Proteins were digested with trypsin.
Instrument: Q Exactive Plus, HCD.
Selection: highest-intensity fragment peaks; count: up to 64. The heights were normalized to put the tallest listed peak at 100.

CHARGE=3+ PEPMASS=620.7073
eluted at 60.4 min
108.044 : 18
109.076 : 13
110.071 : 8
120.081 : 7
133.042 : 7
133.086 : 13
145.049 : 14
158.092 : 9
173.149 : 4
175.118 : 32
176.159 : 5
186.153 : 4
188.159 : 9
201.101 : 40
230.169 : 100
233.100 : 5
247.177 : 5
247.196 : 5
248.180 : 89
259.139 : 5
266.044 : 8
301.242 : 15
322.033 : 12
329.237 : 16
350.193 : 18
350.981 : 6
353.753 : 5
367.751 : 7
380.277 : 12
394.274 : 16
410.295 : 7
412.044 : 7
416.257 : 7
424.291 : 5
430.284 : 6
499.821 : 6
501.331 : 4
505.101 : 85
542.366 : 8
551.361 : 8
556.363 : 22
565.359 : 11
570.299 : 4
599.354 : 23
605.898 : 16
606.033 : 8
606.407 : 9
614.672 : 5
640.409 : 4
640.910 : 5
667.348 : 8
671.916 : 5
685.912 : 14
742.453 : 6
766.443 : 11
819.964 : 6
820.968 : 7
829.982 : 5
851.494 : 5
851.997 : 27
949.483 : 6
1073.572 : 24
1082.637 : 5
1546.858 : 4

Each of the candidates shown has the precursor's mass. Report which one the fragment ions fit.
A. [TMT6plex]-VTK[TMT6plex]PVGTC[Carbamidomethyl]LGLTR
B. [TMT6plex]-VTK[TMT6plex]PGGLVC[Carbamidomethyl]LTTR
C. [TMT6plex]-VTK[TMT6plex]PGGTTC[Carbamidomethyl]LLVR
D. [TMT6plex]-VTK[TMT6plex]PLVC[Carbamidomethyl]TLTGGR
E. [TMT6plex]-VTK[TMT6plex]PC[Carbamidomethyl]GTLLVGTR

Selected: B, [TMT6plex]-VTK[TMT6plex]PGGLVC[Carbamidomethyl]LTTR. Matched b and y ions stand at 6 for A, 11 for B, 7 for C, 6 for D and 6 for E.

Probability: 99%
Annotation: 133.042 = Imm-C(cam), 158.092 = y1-NH3, 175.118 = y1, 230.169 = whole tag, 259.139 = y2-NH3, 301.242 = a1, 329.237 = b1, 394.274 = b3²⁺, 430.284 = b2, 499.821 = b6²⁺, 556.363 = b7²⁺, 605.898 = b8²⁺, 685.912 = b9²⁺, 742.453 = b10²⁺, 766.443 = y12²⁺, 1073.572 = y10